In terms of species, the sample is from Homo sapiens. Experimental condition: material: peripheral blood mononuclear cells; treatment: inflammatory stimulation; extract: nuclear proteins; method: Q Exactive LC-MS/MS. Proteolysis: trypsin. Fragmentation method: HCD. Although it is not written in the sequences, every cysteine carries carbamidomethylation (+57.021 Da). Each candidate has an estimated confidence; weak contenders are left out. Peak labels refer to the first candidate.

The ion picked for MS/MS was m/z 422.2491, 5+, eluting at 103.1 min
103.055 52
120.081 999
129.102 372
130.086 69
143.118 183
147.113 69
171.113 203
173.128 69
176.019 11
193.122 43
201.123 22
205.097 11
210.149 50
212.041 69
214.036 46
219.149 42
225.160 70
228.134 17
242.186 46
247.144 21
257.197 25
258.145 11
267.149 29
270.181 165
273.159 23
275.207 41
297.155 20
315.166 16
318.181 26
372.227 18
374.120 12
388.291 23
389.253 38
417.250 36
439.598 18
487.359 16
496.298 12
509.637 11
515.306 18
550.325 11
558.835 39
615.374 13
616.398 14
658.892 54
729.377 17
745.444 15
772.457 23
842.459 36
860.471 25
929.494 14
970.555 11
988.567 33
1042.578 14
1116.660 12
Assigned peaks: y1 147.11; y2 275.21; y3 388.29; y4 487.36; y5 616.40; y6 745.44; y7 860.47; y8 988.57; y9 1116.66; y9 2+ 558.84; y10 2+ 615.37; y11 2+ 658.89; y11 3+ 439.60; y13 3+ 496.30; y14 2+ 772.46; y14 3+ 515.31; b2 171.11; b3 270.18; b4 417.25; y1-H2O 129.10; y1-NH3 130.09; y2-H2O 257.20; y7-H2O 842.46; y8-H2O 970.56; y9-NH3 2+ 550.33; a2 143.12; a3 242.19; a4 389.25; internal-LS-CO 173.13; internal-LS 201.12; internal-FG 205.10; internal-VF-CO 219.15; internal-GGL 228.13; internal-VF 247.14; internal-GLS 258.15; internal-GGLS 315.17; internal-AVF 318.18; internal-KKD 372.23; internal-DEE 374.12; immonium F 120.08
Ranked matches: {"VAVFFGGLSIKKDEEVLKK": "99%"}
Mods: none; Molecular formula: C99H163N23O27; Mass error: +0.1 ppm; Explained intensity: 86%; Cleavages seen: 16 of 18; Protein: Spliceosome RNA helicase DDX39B (DDX39B, Q13838); Position in protein: 145-163; Organism: Homo sapiens; Order not fixed by the main ion series: V1-A2, G7-L8